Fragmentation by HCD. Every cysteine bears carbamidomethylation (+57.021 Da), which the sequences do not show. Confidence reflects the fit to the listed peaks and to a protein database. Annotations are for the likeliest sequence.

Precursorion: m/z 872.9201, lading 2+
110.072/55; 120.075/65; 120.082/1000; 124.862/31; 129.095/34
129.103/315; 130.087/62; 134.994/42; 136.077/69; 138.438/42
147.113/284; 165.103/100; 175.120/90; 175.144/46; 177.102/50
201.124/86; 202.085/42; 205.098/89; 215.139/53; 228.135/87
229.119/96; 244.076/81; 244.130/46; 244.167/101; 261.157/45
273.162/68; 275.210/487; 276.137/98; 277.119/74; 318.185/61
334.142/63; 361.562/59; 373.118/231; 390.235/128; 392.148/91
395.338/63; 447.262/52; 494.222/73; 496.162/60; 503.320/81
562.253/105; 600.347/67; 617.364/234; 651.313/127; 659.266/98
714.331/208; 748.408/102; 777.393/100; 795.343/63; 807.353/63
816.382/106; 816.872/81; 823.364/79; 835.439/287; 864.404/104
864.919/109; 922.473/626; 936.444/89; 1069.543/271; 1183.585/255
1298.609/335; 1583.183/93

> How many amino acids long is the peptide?
It contains 15 residues.

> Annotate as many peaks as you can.
147.113  y1 +K
275.210  y2 +K
390.235  y3 +D
503.320  y4 +L
617.364  y5 +N
748.408  y6 +M
835.439  y7 +S
922.473  y8 +S
1069.543  y9 +F
1183.585  y10 +N
1298.609  y11 +D
714.331  y12^2 +E
816.382  y14^2 +GF
318.185  b3 +LGF
562.253  b5 +ED
823.364  b7 +NF
129.103  y1-18
130.087  y1-17
600.347  y5-17
659.266  b6-17
864.404  precursor-17^2
177.102  internal GF-28
201.124  internal LD-28
205.098  internal GF
228.135  internal NL
229.119  internal LD
244.130  internal DK
277.119  internal FE
334.142  internal GFE
392.148  internal FED
120.082  immonium F

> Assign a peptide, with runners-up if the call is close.
LGFEDNFSSMNLDKK, confident

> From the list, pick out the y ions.
y1, y2, y3, y4, y5, y6, y7, y8, y9, y10, y11, y12 and y14.

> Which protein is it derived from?
Inositol polyphosphate 5-phosphatase OCRL (OCRL, Q01968), residues 149 to 163.